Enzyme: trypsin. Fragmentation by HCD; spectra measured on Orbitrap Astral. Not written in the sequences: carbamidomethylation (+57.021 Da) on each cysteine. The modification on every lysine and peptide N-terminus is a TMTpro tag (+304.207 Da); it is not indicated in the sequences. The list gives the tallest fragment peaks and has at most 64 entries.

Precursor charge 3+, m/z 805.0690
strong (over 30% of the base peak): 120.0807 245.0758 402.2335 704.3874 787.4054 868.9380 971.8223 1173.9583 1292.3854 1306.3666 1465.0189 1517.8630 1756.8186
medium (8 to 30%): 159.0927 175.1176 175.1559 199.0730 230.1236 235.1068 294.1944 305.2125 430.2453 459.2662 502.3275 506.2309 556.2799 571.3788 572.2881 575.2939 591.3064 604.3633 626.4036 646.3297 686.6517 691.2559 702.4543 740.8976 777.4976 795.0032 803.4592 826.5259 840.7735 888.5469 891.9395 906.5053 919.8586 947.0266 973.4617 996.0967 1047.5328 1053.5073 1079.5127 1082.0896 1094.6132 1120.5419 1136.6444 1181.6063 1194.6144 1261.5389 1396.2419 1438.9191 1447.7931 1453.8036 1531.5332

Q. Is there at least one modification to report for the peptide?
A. No, nothing to report.

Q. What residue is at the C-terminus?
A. Arginine [R].

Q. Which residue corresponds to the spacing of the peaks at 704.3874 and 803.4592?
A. A gap of 99.0718 fits valine (V), residue mass 99.0684.

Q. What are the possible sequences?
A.
1. DGNLVEDFVFDAGVGDIGNR: very high, 99%

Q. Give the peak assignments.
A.
120.0807: imm. F
175.1176: y(1)
305.2125: cleaved tag
459.2662: y(4)
556.2799: y(5)-H2O
591.3064: b(3)
704.3874: b(4)
787.4054: y(8)
803.4592: b(5)
973.4617: y(10)
1047.5328: b(7)
1120.5419: y(11)
1194.6144: b(8)